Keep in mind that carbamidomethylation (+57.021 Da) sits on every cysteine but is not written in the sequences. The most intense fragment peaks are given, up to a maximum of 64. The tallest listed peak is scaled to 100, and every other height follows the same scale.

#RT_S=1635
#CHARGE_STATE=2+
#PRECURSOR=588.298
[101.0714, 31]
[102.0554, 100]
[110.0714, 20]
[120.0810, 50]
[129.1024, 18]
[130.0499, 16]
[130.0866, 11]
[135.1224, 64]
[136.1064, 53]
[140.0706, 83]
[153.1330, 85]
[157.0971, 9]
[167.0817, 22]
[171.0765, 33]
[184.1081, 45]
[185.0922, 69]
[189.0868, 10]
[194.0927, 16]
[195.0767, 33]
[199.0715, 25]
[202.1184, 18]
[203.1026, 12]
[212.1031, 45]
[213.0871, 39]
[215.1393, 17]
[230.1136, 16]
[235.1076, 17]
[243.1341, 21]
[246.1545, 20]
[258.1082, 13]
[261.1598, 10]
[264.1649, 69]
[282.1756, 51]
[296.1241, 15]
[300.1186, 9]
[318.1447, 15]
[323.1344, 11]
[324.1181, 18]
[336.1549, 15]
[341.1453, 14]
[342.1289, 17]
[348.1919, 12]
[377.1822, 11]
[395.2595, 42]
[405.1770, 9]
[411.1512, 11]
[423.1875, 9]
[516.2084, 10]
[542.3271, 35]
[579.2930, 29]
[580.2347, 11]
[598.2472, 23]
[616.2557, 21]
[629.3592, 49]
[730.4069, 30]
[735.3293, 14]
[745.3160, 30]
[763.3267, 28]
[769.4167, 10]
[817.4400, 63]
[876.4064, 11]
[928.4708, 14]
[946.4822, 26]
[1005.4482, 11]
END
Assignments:
153.1330 → y1
282.1756 → y2
395.2595 → y3
542.3271 → y4
629.3592 → y5
730.4069 → y6
817.4400 → y7
946.4822 → y8
230.1136 → b2
135.1224 → y1-H2O
136.1064 → y1-NH3
264.1649 → y2-H2O
928.4708 → y8-H2O
212.1031 → b2-H2O
213.0871 → b2-NH3
341.1453 → b3-H2O
342.1289 → b3-NH3
616.2557 → b6-H2O
763.3267 → b7-H2O
876.4064 → b8-H2O
1005.4482 → b9-H2O
101.0714 → a1
202.1184 → a2
579.2930 → prec-H2O++
171.0765 → int. ST-H2O
189.0868 → int. ST
215.1393 → int. LE-CO
235.1076 → int. SF
243.1341 → int. LE
261.1598 → int. FL
318.1447 → int. TSF-H2O
336.1549 → int. TSF
348.1919 → int. SFL
423.1875 → int. STSF
102.0554 → immonium E
120.0810 → immonium F
Possible peptides:
1. QTESTSFLEK[Label:13C(6)] - 99%
Calculated monoisotopic mass: 1174.5813 Da; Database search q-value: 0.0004; Source protein: Proteasome subunit alpha type-6 (Psma6, Q9QUM9); Protein positions: 172-181; Taxon: Mus musculus; Measured neutral mass: 1174.581 Da; Residues the ladder does not order: Q1-T2

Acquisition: The sample was taken from Mus musculus. Digested with trypsin. Frag. method: HCD.